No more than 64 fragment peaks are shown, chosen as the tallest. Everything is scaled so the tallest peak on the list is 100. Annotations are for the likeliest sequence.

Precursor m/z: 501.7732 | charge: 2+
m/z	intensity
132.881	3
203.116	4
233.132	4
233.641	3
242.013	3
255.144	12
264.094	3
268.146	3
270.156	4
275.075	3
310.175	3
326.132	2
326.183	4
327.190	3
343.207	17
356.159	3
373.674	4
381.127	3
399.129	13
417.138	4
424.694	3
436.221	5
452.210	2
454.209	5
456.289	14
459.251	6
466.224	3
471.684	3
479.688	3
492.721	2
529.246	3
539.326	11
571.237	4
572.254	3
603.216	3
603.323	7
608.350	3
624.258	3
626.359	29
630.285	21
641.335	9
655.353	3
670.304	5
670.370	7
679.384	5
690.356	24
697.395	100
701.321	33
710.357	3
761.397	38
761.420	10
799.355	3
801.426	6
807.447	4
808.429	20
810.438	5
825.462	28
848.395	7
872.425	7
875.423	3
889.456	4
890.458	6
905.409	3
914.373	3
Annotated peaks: y3 at 343.207 | y4 at 456.289 | y5 at 603.323 | y6 at 690.356 | y7 at 761.397 | y8 at 889.456 | y2-NH3 at 255.144 | y3-NH3 at 326.183 | y5-CH4SO at 539.326 | y6-CH4SO at 626.359 | y7-CH4SO at 697.395 | y8-NH3 at 872.425 | y8-H2O++ at 436.221 | b5-H2O at 529.246
Putative peptide: IQASM(ox)IAPR
Estimated probability: 0.99
Elemental formula: C42H75N13O13S
Share of listed intensity explained: 49%

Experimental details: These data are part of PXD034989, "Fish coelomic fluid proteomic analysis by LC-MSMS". Digestion of the proteins employed trypsin. MS used: timsTOF Pro.